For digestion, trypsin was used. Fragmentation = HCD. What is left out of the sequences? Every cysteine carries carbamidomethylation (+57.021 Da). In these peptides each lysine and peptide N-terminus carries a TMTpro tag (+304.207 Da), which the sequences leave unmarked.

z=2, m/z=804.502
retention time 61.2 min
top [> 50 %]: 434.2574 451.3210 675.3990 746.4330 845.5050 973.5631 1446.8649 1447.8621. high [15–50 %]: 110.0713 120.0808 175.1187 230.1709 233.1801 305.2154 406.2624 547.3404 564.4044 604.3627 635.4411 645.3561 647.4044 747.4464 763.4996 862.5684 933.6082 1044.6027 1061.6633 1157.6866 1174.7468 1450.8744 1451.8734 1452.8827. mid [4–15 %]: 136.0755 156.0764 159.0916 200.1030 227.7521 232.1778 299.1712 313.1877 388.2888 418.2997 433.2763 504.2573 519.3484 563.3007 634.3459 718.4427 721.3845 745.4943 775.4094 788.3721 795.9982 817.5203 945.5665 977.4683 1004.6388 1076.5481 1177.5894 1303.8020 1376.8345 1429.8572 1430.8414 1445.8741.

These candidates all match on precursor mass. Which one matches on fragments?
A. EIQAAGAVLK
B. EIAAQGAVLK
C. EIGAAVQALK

Option C: EIGAAVQALK.

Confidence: 99%
Peaks accounted for: 451.3210: y1 | 564.4044: y2 | 635.4411: y3 | 763.4996: y4 | 862.5684: y5 | 933.6082: y6 | 1004.6388: y7 | 1061.6633: y8 | 1174.7468: y9 | 434.2574: b1 | 547.3404: b2 | 604.3627: b3 | 675.3990: b4 | 746.4330: b5 | 845.5050: b6 | 973.5631: b7 | 1044.6027: b8 | 1157.6866: b9 | 745.4943: y4-H2O | 406.2624: a1 | 519.3484: a2 | 647.4044: a4 | 718.4427: a5 | 945.5665: a7 | 200.1030: internal QA | 299.1712: internal AVQ | 313.1877: internal QAL | 305.2154: tag ion